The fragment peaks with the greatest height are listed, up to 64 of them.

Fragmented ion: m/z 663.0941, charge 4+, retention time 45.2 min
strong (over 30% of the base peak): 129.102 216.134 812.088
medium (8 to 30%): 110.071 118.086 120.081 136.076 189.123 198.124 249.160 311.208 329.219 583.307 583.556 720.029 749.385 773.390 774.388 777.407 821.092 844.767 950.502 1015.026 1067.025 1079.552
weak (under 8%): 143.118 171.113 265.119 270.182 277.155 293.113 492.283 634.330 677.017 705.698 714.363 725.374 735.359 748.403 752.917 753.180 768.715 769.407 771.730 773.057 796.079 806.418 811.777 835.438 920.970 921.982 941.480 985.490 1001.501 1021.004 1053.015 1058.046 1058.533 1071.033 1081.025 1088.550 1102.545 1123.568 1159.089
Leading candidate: SKLYEEGSNKRLFNVDRHVGMAV, probability 0.99
Elemental formula: C115H185N35O35S; Calculated mass: 2648.3493 Da; Precursor error: -0.8 ppm; Explained intensity: 58%; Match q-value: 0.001; Taxon: Homo sapiens; Precursor neutral mass: 2648.347 Da; Order not fixed by the main ion series: S1-K2, S8-D16, R17-H18, V19-G20
Explained peaks:
immonium H	110.071
y1	118.086
immonium F	120.081
immonium Y	136.076
y2-18	171.113
y2	189.123
b2-18	198.124
b2	216.134
int(LY-28)	249.160
int(YE-28)	265.119
int(LY)	277.155
int(YE)	293.113
b3-18	311.208
b3	329.219
b4	492.283
y18(3+)	677.017
y19(3+)	720.029
b18(3+)	725.374
y13-18(2+)	748.403
y7	769.407
y20(3+)	774.388
b20(3+)	777.407
y21(3+)	812.088
b21(3+)	821.092
b22(3+)	844.767
y16(2+)	921.982
y17(2+)	950.502
y18(2+)	1015.026
y19-17(2+)	1071.033
y19(2+)	1079.552

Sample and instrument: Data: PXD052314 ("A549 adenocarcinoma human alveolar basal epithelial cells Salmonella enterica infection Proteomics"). Species in the dataset: Escherichia coli and Homo sapiens. Peptides analyzed as is, no protease digest. Instrument: Orbitrap Exploris 480; fragmentation: HCD.